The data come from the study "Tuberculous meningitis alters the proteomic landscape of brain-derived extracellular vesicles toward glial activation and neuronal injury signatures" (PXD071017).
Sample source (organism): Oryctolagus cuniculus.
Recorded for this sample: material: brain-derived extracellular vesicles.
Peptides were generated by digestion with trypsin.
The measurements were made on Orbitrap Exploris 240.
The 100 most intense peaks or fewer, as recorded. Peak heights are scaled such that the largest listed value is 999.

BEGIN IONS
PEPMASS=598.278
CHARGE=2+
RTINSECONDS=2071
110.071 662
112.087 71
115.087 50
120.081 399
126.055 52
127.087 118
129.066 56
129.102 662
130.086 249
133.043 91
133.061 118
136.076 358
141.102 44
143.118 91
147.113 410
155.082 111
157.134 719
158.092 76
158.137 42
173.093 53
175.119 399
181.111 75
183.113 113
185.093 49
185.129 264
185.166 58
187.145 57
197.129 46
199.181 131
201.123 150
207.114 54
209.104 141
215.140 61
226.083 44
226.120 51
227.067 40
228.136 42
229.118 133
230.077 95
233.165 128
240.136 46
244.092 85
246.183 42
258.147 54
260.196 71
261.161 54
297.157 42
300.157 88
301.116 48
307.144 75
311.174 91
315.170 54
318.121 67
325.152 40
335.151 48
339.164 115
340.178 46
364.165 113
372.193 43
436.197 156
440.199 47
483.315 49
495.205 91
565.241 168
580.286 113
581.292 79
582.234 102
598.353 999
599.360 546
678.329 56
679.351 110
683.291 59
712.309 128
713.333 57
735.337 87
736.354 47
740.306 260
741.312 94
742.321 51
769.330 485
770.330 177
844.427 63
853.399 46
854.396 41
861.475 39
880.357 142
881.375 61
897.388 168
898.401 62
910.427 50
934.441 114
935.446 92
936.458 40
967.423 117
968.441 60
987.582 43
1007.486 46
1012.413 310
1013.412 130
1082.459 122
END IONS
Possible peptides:
* LN[Deamidated]GGLGTSMGC[Carbamidomethyl]K (confidence 99%)
PTMs: deamidation on N2 and carbamidomethylation on C11 | Elemental formula: C47H82N14O18S2 | Monoisotopic mass: 1194.5373 Da | Intensity explained: 22% | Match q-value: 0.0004 | Residues whose order the peaks leave open: none
Ions assigned: 147.113 (y_1), 307.144 (y_2), 364.165 (y_3), 495.205 (y_4), 582.234 (y_5), 683.291 (y_6), 740.306 (y_7), 853.399 (y_8), 967.423 (y_10), 1082.459 (y_11), 229.118 (b_2), 129.102 (y_1-H2O), 130.086 (y_1-NH3), 325.152 (b_4-H2O), 201.123 (a_2), 258.147 (a_3), 133.043 (C(cam) immonium), 741.312 (y_7 M+1), 742.321 (y_7 M+2), 854.396 (y_8 M+1)